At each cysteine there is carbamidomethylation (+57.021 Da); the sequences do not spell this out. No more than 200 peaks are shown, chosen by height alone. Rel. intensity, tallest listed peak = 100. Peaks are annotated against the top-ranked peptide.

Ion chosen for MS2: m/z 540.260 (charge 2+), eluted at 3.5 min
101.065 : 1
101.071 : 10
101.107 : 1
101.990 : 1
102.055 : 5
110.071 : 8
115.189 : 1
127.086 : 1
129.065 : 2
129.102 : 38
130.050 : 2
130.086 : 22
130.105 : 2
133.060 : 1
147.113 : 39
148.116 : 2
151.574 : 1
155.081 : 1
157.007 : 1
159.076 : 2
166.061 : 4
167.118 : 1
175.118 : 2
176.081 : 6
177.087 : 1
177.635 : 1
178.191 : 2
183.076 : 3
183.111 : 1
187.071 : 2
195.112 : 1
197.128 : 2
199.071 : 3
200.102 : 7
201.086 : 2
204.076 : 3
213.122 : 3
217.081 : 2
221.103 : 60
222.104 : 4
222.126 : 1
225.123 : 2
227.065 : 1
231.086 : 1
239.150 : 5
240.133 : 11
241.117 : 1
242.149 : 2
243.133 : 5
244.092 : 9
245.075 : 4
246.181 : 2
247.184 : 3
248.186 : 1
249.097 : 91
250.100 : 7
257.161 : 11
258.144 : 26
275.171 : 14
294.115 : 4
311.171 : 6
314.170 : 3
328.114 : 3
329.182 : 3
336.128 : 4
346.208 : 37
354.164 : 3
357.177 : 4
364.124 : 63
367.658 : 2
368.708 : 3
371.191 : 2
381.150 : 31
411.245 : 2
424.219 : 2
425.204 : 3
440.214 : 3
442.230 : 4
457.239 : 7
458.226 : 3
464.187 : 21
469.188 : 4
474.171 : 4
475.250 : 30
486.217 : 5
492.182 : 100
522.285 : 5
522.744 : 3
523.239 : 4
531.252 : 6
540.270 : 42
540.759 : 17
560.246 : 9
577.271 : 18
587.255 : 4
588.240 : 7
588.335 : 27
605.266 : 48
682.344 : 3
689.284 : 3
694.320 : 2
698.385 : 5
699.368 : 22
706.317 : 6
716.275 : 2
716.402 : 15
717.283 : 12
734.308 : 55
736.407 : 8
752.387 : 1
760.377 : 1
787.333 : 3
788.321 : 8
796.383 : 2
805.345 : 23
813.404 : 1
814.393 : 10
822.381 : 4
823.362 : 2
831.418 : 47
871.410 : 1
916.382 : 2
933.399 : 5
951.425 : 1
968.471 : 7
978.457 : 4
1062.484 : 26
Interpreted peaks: 147.113 y1 +K, 275.171 y2 +Q, 346.208 y3 +A, 475.250 y4 +E, 588.335 y5 +L, 831.418 y7 +DQ, 968.471 y8 +H, 249.097 b2 +(pyro)-QH, 364.124 b3 +D, 492.182 b4 +Q, 605.266 b5 +L, 734.308 b6 +E, 367.658 b6++, 805.345 b7 +A, 933.399 b8 +Q, 129.102 y1-H2O, 130.086 y1-NH3, 257.161 y2-H2O, 258.144 y2-NH3, 329.182 y3-NH3, 457.239 y4-H2O, 458.226 y4-NH3, 698.385 y6-H2O, 699.368 y6-NH3, 813.404 y7-H2O, 814.393 y7-NH3, 231.086 b2-H2O, 474.171 b4-H2O, 587.255 b5-H2O, 588.240 b5-NH3, 717.283 b6-NH3, 787.333 b7-H2O, 788.321 b7-NH3, 916.382 b8-NH3, 221.103 a2, 336.128 a3, 464.187 a4, 577.271 a5, 706.317 a6, 531.252 prec-H2O++, 183.076 internal EA-H2O, 200.102 internal AQ, 201.086 internal EA, 225.123 internal LE-H2O, 242.149 internal QL, 243.133 internal LE, 244.092 internal DQ, 314.170 internal LEA, 357.177 internal DQL, 371.191 internal QLE, 381.150 internal HDQ, 442.230 internal QLEA, 486.217 internal DQLE, 101.071 Imm-Q, 101.107 Imm-K, 102.055 Imm-E, 110.071 Imm-H, 130.105 y1-H2O iso1, 148.116 y1 iso1, 222.104 a2 iso1, 250.100 b2 iso1
Likeliest peptide: (pyro)-QHDQLEAQK, confident, 99%
Modified residues: cyclisation to pyroglutamate on the N-terminus | Chemical formula: C45H70N14O17 | Monoisotopic mass: 1078.5043 Da | Explained intensity: 79% | Cleavages seen: 8 of 8 | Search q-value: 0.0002 | Neutral mass: 1078.505 Da | Order not fixed by the main ion series: none

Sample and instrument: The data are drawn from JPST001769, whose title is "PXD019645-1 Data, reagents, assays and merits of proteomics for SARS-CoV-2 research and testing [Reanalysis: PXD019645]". The protease here was trypsin. The mass spectrometer was Orbitrap Fusion Lumos.